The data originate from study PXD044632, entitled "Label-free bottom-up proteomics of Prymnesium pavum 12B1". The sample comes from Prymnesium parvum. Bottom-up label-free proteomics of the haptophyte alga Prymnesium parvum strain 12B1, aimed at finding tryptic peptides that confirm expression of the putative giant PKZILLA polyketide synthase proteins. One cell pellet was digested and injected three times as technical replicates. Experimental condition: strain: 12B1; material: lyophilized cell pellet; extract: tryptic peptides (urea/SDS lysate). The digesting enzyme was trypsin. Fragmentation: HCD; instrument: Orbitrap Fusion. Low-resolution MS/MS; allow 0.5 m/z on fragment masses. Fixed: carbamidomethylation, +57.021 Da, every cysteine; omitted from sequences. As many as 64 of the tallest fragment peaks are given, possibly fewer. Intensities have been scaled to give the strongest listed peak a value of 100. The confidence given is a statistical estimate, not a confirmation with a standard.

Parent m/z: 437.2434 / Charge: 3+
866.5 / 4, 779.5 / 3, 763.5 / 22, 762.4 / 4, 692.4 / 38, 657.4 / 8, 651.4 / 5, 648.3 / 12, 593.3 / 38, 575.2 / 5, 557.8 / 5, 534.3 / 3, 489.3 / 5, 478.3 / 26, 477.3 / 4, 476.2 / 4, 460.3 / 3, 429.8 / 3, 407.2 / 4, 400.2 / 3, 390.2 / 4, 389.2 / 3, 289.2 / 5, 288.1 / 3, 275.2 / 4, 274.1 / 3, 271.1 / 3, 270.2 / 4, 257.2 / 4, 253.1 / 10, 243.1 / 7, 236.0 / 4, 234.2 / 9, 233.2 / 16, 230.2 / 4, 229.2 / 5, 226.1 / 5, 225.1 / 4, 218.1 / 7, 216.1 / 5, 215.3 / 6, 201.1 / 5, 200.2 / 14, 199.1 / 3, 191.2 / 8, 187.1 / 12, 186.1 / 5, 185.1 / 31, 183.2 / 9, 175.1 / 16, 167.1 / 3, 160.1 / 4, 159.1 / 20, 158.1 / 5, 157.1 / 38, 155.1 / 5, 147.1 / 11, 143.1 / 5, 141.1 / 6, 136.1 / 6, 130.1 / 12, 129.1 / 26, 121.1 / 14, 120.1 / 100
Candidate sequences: {"AEVGAAVGGVPLGGR": "45%"}
Measured neutral mass: 1308.708 Da
Ions assigned:
* 157.1 = y1-H2O
* 175.1 = y1
* 183.2 = b2-H2O
* 289.2 = y3
* 477.3 = y11 2+